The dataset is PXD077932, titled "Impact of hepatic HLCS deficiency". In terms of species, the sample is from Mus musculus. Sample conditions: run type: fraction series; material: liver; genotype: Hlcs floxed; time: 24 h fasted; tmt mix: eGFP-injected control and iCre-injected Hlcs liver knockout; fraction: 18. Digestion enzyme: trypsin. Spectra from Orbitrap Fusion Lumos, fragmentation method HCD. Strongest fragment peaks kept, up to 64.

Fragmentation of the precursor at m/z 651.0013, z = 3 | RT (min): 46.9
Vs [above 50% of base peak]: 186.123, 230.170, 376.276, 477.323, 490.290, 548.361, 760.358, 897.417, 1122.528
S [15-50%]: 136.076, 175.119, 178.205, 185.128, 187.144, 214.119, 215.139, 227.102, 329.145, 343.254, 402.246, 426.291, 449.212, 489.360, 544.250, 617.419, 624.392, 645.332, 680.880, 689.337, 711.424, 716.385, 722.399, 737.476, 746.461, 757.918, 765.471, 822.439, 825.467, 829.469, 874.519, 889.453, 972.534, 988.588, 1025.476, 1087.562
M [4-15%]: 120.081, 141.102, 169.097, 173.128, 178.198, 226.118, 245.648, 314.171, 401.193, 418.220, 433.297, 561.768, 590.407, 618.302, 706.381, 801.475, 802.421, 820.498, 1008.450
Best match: [TMT6plex]-LM[Oxidation]PELPQHDQDNLR, probability 99%
Formula: C80[13C]4H136N23[15N]O27S | Precursor error: -0.6 ppm | Backbone bonds with an ion: 10 of 13 | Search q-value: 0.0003 | From protein: E3 ubiquitin-protein ligase listerin (Ltn1, Q6A009) | Organism: Mus musculus | Measured neutral mass: 1949.982 Da | Order not shown by the fragments: P3-E4, Q10-D11, N12-L13
Fragment matches: 175.119 (y1) | 230.170 (intact tag) | 343.254 (b1) | 402.246 (y3) | 426.291 (b2-CH4SO) | 449.212 (y7(2+)) | 490.290 (b2) | 561.768 (y9(2+)) | 645.332 (y5) | 716.385 (b4) | 760.358 (y6) | 765.471 (b5-CH4SO) | 801.475 (a5) | 829.469 (b5) | 897.417 (y7) | 1008.450 (y8-NH3) | 1025.476 (y8) | 1122.528 (y9)